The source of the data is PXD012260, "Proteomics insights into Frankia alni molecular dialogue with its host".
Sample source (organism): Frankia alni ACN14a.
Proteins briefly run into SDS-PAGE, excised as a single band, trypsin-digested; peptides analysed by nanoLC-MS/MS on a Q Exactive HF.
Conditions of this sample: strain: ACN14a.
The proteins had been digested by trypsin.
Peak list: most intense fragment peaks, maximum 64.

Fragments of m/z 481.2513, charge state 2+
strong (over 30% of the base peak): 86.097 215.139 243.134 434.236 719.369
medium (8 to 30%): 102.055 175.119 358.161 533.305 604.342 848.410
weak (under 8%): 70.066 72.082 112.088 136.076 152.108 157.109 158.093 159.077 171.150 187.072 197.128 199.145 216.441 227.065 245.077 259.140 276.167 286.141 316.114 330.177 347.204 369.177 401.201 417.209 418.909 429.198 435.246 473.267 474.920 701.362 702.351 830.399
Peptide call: LEDAVSATR, probability 0.99
Theoretical neutral mass: 960.4876 Da
Bonds covered: 8 of 8
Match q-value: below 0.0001
Organism: Frankia alni
Measured neutral mass: 960.488 Da
Assignments: y1 (175.119), y2 (276.167), y3 (347.204), y4 (434.236), y5 (533.305), y6 (604.342), y7 (719.369), y8 (848.410), b2 (243.134), b3 (358.161), b4 (429.198), y1-H2O (157.109), y1-NH3 (158.093), y2-NH3 (259.140), y3-NH3 (330.177), y4-NH3 (417.209), y7-H2O (701.362), y8-H2O (830.399), a2 (215.139), a4 (401.201), int(SA) (159.077), int(DA) (187.072), int(ED-H2O) (227.065), int(ED) (245.077), int(DAV) (286.141), int(EDA) (316.114), immonium V (72.082), immonium L/I (86.097), immonium E (102.055), immonium R-NH3 (112.088)